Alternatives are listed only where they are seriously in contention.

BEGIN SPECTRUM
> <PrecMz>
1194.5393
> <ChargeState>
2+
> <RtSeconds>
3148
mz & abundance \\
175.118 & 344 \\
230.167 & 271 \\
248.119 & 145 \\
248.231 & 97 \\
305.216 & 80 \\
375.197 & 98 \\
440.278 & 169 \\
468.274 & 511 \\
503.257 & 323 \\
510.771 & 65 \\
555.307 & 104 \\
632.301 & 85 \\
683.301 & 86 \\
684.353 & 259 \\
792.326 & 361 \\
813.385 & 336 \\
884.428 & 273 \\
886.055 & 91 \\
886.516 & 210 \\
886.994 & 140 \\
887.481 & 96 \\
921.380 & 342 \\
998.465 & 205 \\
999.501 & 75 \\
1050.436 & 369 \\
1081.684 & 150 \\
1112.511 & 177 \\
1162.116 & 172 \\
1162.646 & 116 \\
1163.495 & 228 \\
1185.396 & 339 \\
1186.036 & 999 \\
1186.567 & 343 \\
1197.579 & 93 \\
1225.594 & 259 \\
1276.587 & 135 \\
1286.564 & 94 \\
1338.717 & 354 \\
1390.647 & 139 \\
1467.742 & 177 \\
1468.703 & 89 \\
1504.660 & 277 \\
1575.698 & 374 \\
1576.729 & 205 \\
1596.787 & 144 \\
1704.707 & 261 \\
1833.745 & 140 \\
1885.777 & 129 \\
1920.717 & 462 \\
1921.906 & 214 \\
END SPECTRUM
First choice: [TMTpro]-YSEEANNLIEEC[Carbamidomethyl]EQAER [confident, 99%]
Modifications: a TMTpro tag on the N-terminus and carbamidomethylation on C12; Elemental formula: C92[13C]7H155N25[15N]2O39S; Monoisotopic mass: 2387.0872 Da; Matched intensity: 56%; Backbone bonds with an ion: 14 of 16; Stretches of unproven order: I9-E10, A15-E16
Annotation:
y1 175.12
y3 375.20
a1 440.28
b1 468.27
y4 503.26
b2 555.31
y5 632.30
b3 684.35
y6 792.33
b4 813.39
b5 884.43
y7 921.38
b6 998.47
b7 1112.51
y9 1163.50
parent-NH3++ 1186.04
b8 1225.59
y10 1276.59
y11 1390.65
b10 1467.74
y12 1504.66
y13 1575.70
b11 1596.79

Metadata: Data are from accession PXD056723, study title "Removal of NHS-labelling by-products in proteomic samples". Species in the dataset: Homo sapiens and Bos taurus. Tryptic digests labelled with TMTpro, quenched/treated with Tris, hydroxylamine or methylamine (or methanol, ammonium hydroxide for protein mix, 3 h); channels pooled and phosphopeptides enriched with magnetic Zr IMAC beads; LC-MS/MS on Orbitrap Ascend. Sample conditions: strain: Expi293; material: cell line tryptic peptides; treatment: Tris quench. The peptides result from digestion with trypsin. The fragmentation method was HCD, and the measurements were made on Orbitrap Ascend.